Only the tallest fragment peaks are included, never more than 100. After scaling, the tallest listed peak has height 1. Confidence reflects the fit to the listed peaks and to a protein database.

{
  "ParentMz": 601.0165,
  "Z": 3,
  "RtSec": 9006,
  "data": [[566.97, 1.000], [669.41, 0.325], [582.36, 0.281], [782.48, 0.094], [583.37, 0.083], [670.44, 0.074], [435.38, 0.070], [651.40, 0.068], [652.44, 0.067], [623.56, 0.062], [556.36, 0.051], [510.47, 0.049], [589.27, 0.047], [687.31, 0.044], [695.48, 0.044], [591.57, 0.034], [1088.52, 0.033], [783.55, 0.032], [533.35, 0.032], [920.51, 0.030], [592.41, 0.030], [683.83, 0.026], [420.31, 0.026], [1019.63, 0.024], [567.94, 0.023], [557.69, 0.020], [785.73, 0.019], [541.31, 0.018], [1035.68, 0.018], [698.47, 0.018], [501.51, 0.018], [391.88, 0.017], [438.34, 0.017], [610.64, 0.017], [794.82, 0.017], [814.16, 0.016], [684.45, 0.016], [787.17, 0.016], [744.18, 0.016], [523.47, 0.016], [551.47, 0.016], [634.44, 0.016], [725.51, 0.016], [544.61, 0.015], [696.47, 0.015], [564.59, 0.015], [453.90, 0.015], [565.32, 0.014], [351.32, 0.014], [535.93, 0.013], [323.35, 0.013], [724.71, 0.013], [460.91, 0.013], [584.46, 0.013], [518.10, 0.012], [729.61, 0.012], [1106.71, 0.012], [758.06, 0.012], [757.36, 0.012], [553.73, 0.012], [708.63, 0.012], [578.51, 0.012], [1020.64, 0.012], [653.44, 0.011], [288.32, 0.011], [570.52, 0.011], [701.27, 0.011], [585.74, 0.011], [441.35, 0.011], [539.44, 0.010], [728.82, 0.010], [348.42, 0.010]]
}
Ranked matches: {"VNTLQIPPGVSIFFIR": 0.99}
Modifications: none; Formula: C86H137N21O21; Calculated monoisotopic mass: 1800.0298 Da; Precursor error: -1.2 ppm; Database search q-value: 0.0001; Protein: Galectin (A0A8W8LBF2); Position in protein: 128-143; Organism: Magallana gigas; Neutral mass: 1800.028 Da; Order not fixed by the main ion series: V1-L4, P7-G9, F14-R16
What each peak is:
- y3, 435.38
- b10++, 510.47
- b5, 556.36
- y10++, 566.97
- y4, 582.36
- y4 iso1, 583.37
- y11++, 623.56
- b6-H2O, 651.40
- b6, 669.41
- b6 iso1, 670.44
- b13++, 683.83
- y12++, 687.31
- y5, 695.48
- y5 iso1, 696.47
- y6, 782.48
- y6 iso1, 783.55
- b9, 920.51
- b10, 1019.63
- b10 iso1, 1020.64

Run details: Sample source (organism): Magallana gigas. Recorded for this sample: material: gill mitochondria; extract: phosphoprotein-enriched mitochondrial proteins. Protease used: trypsin. Ions fragmented via CID. Expect fragment mass errors of up to 0.5 m/z.